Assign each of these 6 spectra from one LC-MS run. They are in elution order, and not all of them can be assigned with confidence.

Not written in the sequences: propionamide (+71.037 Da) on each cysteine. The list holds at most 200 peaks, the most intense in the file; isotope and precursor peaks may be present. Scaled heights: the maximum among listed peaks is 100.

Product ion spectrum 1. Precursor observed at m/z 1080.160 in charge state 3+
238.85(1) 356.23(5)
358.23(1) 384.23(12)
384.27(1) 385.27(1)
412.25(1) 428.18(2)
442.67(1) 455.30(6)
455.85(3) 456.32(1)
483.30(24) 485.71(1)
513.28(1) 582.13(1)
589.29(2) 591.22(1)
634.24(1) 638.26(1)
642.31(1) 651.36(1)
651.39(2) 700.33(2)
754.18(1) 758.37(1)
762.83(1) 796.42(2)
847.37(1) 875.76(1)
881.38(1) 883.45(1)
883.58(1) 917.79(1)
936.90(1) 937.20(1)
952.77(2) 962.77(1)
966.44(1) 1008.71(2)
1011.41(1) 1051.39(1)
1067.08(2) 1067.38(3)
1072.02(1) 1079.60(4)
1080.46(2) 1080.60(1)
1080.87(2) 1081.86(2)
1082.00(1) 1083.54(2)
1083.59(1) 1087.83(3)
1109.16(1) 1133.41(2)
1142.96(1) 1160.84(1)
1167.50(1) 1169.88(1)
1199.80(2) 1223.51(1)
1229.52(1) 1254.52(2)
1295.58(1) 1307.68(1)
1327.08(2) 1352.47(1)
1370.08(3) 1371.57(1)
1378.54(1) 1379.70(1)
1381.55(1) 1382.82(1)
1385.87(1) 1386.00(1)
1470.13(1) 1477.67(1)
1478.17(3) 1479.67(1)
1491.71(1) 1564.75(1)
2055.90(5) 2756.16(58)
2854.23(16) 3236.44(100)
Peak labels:
a5 356.23
b5 384.23
internal PASGD 428.18
b6 483.30
y5 589.29
b8 651.39
y6-H2O 700.33
y7 847.37
y25-NH3²⁺ 1370.08
y27²⁺ 1477.67
y27²⁺ M+1 1478.17
y18 2055.90
y25 2756.16
Likeliest peptide: GGVAVVPASGDCVPSPCHNGGTCLEEEEGVR
Probability correct: 60%

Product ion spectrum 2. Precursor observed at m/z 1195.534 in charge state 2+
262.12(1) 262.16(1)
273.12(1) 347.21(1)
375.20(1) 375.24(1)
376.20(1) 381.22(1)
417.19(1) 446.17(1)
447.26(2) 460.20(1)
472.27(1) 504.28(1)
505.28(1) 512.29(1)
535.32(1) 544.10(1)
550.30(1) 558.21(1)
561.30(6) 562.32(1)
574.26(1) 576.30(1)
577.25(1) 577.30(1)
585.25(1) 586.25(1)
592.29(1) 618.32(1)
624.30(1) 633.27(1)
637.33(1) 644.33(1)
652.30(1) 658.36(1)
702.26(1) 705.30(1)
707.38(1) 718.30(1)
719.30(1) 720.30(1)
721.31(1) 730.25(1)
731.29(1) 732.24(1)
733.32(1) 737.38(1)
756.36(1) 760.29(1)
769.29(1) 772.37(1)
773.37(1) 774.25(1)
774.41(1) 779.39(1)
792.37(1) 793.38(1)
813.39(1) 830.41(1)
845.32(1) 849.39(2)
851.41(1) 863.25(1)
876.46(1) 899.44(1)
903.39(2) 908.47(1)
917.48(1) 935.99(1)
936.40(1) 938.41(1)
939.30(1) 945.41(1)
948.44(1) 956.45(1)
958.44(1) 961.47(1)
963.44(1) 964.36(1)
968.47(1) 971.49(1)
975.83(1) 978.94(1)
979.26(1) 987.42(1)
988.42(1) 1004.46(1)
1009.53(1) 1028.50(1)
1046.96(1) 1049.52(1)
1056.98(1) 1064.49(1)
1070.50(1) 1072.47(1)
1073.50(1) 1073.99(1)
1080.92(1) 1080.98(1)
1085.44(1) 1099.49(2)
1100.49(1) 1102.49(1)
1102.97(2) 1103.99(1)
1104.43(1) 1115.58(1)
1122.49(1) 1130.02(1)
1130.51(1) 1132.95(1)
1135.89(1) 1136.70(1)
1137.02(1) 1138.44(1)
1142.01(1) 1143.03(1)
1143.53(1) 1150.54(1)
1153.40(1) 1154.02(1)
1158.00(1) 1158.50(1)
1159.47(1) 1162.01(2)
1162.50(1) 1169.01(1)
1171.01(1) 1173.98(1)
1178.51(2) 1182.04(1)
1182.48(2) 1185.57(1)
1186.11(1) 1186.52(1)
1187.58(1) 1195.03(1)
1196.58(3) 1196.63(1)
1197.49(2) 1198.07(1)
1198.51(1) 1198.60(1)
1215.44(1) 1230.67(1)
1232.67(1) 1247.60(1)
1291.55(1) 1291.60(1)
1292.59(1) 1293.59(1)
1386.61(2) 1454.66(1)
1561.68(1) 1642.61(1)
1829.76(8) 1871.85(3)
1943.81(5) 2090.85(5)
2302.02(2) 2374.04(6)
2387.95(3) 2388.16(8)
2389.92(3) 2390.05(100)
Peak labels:
internal LFN 375.20
y3 375.24
internal LFN M+1 376.20
b4 447.26
b5 561.30
y5 618.32
b6 658.36
b7-NH3 756.36
b7 773.37
y6 792.37
b8-NH3 813.39
b8 830.41
y7 849.39
y8 936.40
b9-NH3 987.42
b9 1004.46
y9 1099.49
y9 M+1 1100.49
y18²⁺ 1102.49
y19-H2O²⁺ 1143.03
y19-H2O²⁺ M+1 1143.53
b10 1178.51
precursor-H2O²⁺ 1186.52
b11 1291.60
y11 1386.61
b12 1454.66
y15 1829.76
y16 1943.81
y17 2090.85
precursor 2390.05
Likeliest peptide: SVLFNPDGCCLYSGCQDSLR
Probability correct: 90%
Theoretical neutral mass: 2389.0501 Da
Explained intensity: 57%
Protein: Katanin p80 WD40 repeat-containing subunit B1 (KATNB1, Q9BVA0)
Protein positions: 236-255
Protein's organism: Homo sapiens
Order taken from the database: S1-V2, Q16-D17, S18-R20

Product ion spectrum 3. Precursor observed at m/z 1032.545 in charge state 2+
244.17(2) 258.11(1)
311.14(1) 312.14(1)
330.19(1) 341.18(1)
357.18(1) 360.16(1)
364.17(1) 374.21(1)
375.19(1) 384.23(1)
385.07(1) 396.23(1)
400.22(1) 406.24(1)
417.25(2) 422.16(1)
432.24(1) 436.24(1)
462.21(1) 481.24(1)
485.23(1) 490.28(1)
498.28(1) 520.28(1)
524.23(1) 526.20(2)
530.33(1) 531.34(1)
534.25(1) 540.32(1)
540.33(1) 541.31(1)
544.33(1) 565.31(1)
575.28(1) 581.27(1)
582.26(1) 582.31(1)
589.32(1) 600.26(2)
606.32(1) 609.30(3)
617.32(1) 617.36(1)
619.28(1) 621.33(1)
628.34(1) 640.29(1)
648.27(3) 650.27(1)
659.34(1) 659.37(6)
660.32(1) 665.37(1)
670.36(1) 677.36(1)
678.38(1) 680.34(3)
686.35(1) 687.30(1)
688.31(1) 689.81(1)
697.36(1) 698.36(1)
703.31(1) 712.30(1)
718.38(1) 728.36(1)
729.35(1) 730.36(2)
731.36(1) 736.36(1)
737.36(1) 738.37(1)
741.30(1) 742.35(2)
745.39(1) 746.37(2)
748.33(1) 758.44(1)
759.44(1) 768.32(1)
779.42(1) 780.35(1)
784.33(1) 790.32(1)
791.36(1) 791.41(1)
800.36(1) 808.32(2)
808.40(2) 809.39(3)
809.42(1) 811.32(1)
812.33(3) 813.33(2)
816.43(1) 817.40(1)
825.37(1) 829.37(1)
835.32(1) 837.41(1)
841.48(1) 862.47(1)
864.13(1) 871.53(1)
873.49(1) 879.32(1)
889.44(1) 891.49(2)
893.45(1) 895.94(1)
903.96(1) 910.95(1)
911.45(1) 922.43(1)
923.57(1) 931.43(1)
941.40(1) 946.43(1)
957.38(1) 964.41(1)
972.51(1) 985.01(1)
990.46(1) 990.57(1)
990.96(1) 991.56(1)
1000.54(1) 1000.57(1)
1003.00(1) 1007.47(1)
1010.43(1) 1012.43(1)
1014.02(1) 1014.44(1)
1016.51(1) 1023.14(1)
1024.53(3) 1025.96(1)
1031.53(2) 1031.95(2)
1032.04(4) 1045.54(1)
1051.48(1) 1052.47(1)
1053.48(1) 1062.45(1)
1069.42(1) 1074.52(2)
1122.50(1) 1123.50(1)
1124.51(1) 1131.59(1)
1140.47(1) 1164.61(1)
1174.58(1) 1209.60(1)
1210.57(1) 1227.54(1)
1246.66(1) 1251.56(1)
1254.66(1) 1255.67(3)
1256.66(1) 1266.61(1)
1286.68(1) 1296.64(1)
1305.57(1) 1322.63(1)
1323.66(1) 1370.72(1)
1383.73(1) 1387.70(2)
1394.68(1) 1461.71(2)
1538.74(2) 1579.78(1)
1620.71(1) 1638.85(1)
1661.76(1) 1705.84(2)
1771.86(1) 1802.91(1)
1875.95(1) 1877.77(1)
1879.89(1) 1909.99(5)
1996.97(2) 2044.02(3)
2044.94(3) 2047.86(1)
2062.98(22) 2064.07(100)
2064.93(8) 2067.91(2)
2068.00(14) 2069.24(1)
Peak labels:
b7 606.32
b8 677.36
y7-NH3 800.36
b10 891.49
b11 990.57
b11 M+1 991.56
y10 1074.52
y12 1286.68
y19 1909.99
precursor 2064.07
Likeliest peptide: GPPPSGIATLVSGIAGEEQQR
Probability correct: 90%
Theoretical neutral mass: 2063.0647 Da
Explained intensity: 33%
Protein: Dynactin subunit 1 (DCTN1, Q14203)
Protein positions: 1050-1070
Protein's organism: Homo sapiens
Order taken from the database: G1-P2, P3-I7, S12-R21

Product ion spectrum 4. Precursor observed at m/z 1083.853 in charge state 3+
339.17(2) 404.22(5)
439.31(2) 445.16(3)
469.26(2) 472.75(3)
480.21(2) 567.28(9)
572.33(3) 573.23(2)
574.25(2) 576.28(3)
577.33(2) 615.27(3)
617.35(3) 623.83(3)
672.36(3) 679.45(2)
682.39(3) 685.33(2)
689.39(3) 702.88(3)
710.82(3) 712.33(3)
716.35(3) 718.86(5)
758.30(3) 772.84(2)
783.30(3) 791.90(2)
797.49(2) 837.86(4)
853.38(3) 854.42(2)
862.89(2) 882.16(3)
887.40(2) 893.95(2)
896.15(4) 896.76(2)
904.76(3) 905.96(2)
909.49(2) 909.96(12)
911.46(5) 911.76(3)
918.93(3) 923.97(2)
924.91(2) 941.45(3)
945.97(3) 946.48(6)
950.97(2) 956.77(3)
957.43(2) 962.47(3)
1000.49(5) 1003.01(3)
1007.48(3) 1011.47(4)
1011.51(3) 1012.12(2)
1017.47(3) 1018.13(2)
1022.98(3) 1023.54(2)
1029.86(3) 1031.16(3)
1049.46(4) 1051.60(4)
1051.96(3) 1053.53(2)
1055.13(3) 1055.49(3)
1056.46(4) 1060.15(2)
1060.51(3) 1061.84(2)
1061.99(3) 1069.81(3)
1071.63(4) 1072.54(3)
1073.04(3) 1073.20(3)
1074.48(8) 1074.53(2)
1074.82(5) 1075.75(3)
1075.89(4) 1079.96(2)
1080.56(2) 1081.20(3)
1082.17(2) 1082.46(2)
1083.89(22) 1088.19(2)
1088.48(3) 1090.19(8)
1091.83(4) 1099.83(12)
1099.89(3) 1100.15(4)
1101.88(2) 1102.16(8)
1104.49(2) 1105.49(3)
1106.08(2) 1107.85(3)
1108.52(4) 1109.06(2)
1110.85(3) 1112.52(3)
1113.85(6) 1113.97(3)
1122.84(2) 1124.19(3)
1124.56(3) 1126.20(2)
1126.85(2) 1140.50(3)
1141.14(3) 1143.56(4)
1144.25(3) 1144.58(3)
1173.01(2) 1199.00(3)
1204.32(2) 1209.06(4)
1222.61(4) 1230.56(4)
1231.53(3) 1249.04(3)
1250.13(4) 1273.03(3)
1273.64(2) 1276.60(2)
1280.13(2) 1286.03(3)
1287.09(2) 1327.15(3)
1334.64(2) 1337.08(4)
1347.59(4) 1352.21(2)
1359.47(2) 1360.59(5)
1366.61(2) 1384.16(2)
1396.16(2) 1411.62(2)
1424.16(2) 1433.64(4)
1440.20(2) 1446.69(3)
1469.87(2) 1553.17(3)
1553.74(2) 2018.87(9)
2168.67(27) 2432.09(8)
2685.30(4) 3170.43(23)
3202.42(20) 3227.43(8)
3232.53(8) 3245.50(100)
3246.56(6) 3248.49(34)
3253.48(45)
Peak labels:
y4 404.22
y5 567.28
y10²⁺ 615.27
b7 679.45
b18²⁺ 909.96
y19-H2O²⁺ 1074.48
b24-H2O²⁺ 1276.60
y23²⁺ 1286.03
y11 1360.59
y18 2018.87
Likeliest peptide: KPVIAAVNGYAFGGGCELAMM[Oxidation]CDIIYAGEK
Probability correct: 45%
Alternative assignments: KPVIAAVNGYAFGGGCELAM[Oxidation]MCDIIYAGEK [15%]
Positional isomers that this scan does not fully resolve.

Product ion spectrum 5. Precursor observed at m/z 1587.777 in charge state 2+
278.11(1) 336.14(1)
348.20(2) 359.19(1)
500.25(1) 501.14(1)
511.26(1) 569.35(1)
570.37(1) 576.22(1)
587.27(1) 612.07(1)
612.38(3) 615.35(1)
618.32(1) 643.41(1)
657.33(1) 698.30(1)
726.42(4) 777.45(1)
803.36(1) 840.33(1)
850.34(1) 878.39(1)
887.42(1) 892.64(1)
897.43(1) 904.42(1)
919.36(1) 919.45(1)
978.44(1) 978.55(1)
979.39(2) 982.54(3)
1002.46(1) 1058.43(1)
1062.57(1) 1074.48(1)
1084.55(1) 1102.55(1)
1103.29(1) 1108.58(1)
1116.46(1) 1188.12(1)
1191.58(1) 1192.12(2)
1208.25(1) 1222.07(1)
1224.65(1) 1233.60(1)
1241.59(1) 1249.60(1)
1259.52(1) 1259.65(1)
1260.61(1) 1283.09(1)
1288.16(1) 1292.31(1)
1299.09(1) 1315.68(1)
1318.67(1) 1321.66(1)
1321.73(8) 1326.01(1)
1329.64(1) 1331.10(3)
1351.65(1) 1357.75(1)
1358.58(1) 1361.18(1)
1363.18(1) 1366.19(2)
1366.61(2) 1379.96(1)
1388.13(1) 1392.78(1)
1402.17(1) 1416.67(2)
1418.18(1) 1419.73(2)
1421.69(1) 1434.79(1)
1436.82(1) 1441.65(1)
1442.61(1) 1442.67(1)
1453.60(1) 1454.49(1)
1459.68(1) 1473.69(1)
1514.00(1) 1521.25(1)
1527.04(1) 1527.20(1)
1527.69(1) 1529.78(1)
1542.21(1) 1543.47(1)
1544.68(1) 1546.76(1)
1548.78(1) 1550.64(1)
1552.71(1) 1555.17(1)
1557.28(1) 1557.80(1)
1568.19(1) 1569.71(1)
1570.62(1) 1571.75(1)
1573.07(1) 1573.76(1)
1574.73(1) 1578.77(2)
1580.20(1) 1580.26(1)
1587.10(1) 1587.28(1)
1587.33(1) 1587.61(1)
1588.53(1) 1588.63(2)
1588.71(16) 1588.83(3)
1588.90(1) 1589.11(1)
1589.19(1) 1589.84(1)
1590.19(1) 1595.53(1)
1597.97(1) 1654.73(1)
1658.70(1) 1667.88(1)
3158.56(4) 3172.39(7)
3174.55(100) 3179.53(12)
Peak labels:
y5 612.38
b7-NH3 698.30
y6 726.42
b9-H2O 897.43
y8 982.54
b10 1002.46
y10 1224.65
y11 1321.73
y12 1434.79
precursor-H2O²⁺ 1578.77
precursor 3174.55
Likeliest peptide: LDLDNSGSLSVEEFM[Oxidation]SLPELQQNPLVQR
Probability correct: 60%

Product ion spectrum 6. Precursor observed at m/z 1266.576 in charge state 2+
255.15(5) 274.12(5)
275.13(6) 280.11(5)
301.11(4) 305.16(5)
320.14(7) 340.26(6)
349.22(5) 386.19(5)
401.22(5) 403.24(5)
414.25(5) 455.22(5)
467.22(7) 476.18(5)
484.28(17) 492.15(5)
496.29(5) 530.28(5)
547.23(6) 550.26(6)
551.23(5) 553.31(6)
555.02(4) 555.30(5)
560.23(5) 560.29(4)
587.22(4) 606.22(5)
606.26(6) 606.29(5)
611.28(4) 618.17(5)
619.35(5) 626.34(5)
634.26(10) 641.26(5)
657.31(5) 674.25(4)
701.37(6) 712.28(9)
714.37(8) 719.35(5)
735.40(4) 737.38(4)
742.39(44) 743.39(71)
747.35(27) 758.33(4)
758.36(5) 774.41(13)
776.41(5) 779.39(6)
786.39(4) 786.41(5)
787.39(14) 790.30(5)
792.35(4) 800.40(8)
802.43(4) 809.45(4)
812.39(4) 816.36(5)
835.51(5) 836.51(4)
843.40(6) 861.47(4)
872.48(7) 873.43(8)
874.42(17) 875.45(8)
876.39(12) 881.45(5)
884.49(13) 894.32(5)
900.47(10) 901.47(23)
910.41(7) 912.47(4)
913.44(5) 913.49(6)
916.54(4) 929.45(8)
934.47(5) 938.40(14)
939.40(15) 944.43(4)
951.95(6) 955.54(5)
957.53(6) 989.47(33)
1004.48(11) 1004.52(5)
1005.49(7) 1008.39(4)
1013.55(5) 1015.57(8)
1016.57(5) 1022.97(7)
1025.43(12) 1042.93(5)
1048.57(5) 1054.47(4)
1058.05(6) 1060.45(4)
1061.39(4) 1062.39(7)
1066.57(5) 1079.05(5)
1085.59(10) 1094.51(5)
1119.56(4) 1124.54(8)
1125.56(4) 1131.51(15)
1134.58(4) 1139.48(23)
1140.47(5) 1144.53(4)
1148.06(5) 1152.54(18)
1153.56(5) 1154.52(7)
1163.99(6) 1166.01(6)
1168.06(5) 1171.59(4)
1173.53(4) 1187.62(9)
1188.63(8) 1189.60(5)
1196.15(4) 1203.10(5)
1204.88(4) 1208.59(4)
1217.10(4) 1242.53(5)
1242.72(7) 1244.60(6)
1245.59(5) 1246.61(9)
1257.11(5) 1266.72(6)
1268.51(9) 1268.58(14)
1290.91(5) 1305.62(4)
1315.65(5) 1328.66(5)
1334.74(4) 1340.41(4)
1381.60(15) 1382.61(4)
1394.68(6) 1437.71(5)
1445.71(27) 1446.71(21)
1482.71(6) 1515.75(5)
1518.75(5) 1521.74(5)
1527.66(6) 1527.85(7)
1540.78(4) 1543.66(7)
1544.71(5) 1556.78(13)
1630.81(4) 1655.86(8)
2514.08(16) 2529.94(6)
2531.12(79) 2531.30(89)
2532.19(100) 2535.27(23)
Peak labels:
a2 274.12
y4 467.22
b5 634.26
y5 641.26
b6 747.35
b7 876.39
y8 938.40
y8 M+1 939.40
b8 989.47
y9 1025.43
a9 1124.54
y10 1139.48
b9 1152.54
y13 1543.66
Likeliest peptide: DWQGFLELYLQNSPEACDYGL
Probability correct: 90%
Theoretical neutral mass: 2531.1315 Da
Explained intensity: 12%
Protein: Glutathione S-transferase omega-1 (GSTO1, P78417)
Protein positions: 221-241
Protein's organism: Homo sapiens
Order taken from the database: D1-F5, L10-Q11, P14-A16, D18-L21

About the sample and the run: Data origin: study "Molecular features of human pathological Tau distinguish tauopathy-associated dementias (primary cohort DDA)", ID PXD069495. Derived from Homo sapiens. Conditions of this sample: material: cerebral cortex; clinical group: chronic traumatic encephalopathy; extract: sarkosyl-insoluble fraction. The protein sample was treated with trypsin for digestion. Instrument of acquisition: timsTOF Pro.